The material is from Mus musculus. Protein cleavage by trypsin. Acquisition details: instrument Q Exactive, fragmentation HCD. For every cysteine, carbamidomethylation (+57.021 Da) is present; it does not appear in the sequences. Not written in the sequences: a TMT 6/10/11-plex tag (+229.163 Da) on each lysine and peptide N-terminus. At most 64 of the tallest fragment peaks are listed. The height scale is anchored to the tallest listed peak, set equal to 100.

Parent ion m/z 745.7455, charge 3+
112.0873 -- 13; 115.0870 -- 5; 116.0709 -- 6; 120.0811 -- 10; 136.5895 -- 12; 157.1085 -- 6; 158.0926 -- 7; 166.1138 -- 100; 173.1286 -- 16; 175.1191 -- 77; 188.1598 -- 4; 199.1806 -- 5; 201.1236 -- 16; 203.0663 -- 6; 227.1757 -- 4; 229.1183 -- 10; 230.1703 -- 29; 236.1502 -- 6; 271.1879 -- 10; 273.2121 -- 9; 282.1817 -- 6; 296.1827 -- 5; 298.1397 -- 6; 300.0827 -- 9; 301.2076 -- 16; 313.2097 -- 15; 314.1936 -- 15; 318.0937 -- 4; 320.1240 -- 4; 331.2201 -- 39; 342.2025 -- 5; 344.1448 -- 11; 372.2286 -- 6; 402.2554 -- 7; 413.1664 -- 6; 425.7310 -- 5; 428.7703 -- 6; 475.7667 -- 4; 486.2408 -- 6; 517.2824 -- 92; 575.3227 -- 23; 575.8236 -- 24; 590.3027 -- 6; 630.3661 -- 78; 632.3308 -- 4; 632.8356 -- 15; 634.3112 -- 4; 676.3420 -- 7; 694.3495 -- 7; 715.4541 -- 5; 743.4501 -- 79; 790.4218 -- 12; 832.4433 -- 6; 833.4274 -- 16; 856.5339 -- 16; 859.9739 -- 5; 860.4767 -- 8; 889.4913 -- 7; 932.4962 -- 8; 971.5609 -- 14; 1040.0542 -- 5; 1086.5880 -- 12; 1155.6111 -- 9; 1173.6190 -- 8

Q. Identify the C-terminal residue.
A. R, arginine.

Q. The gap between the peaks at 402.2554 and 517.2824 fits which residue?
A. Difference 115.0270, in line with aspartate (D) (residue mass 115.0269).

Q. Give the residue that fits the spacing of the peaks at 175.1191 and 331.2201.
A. They sit 156.1010 apart, and that matches arginine (R) (residue mass 156.1011).

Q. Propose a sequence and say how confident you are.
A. ATDLLLDDSLVSLFGN(deam)RR, 99%

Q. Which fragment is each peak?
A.
mz,ion
166.11,y2²⁺
517.28,b3
743.45,b5
630.37,b4
175.12,y1
331.22,y2
230.17,intact tag
575.82,y10²⁺ 13C
575.32,y10²⁺
201.12,int SL
856.53,b6
301.21,b1
833.43,y7-NH3
173.13,int SL-CO
313.21,y2-H2O
314.19,y2-NH3
632.84,y11²⁺
971.56,b7
112.09,immonium R-NH3
1086.59,b8
344.14,int LDD
120.08,immonium F
229.12,int DL
1155.61,b9-H2O
273.21,a1
300.08,int DDS-H2O
1173.62,b9
932.50,y8-NH3
860.48,y15²⁺ 13C
402.26,b2
158.09,y1-NH3
832.44,y7-H2O
203.07,int DS
157.11,y1-H2O
486.24,y4-NH3
859.97,y15²⁺
425.73,y7²⁺
715.45,a5
342.20,int DLL
199.18,int LL-CO
318.09,int DDS
227.18,int LL
320.12,int FGN(deam)

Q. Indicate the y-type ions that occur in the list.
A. y1, y2, y7, y10, y11 and y15.

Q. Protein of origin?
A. Peroxiredoxin-5, mitochondrial (Prdx5, P99029), residues 156 to 173.

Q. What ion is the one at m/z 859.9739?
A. It is y15²⁺ at m/z 859.9739: the last 15 residues (LLLDDSLVSLFGNRR), charge 2+.